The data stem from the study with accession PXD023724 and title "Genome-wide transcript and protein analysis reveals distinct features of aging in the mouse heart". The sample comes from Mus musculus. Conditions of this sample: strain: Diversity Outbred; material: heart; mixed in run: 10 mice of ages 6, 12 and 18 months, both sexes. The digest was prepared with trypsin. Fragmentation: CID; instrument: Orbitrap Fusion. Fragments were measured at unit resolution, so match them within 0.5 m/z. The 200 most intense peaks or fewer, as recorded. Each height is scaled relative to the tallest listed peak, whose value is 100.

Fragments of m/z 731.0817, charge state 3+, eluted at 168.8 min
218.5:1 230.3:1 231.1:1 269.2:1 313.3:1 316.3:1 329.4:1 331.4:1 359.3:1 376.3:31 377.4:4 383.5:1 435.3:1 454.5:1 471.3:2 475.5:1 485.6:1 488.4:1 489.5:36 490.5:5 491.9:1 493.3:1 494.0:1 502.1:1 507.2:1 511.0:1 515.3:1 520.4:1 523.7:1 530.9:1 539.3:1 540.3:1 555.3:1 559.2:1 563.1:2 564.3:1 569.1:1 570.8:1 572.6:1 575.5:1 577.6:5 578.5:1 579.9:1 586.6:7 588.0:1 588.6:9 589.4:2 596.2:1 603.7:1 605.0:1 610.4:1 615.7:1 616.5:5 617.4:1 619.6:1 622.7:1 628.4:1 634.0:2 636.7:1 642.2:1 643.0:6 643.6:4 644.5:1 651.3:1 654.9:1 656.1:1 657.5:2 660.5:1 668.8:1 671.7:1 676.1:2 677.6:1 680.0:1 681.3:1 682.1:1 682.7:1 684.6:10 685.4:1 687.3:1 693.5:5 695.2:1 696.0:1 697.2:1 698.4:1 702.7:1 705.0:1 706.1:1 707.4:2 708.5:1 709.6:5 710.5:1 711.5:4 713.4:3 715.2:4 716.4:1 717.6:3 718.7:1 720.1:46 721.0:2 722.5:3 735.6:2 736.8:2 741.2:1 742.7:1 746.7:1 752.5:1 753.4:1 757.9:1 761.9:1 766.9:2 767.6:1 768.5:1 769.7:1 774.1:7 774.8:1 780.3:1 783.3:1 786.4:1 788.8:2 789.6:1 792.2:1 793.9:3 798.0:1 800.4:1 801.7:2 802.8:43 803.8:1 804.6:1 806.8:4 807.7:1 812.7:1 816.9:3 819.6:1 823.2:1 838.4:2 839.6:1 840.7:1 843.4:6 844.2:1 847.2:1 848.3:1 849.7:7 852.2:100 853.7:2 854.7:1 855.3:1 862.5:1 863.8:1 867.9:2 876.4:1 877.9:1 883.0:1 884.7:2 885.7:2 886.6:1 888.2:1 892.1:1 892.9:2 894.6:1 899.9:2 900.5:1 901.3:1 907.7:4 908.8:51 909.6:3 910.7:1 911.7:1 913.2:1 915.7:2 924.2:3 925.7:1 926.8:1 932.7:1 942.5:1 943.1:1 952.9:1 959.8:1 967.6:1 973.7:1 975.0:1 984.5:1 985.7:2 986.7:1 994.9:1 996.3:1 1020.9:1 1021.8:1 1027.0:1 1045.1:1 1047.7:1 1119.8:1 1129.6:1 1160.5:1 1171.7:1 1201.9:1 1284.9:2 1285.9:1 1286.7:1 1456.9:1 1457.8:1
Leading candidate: [+229.1629]-GGGNTPGNTWLTAFVLK[+229.1629], 99%
Molecular formula: C95[13C]8H161N23[15N]2O27; Precursor mass error: +1.4 ppm; Explained intensity: 69%; Cleavages seen: 10 of 16; Peptide ends: one end was not made by the enzyme; Order taken from the database: G1-T5, N8-W10
Fragment ions: {"376.3": "y1", "377.4": "y1 M+1", "489.5": "y2", "490.5": "y2 M+1", "577.6": "b10-H2O^2+", "586.6": "b10^2+", "588.6": "y3", "589.4": "y3 M+1", "616.5": "b5", "617.4": "b5 M+1", "634.0": "b11-H2O^2+", "643.0": "b11^2+", "684.6": "b12-H2O^2+", "693.5": "b12^2+", "711.5": "y10^2+", "713.4": "b6", "717.6": "y4-H2O", "718.7": "y4-H2O M+1", "720.1": "b13-H2O^2+", "735.6": "y4", "802.8": "b14^2+", "806.8": "y5", "807.7": "y5 M+1", "852.2": "b15^2+", "907.7": "y6", "908.8": "b16^2+", "915.7": "y15-H2O^2+", "1284.9": "b11", "1285.9": "b11 M+1"}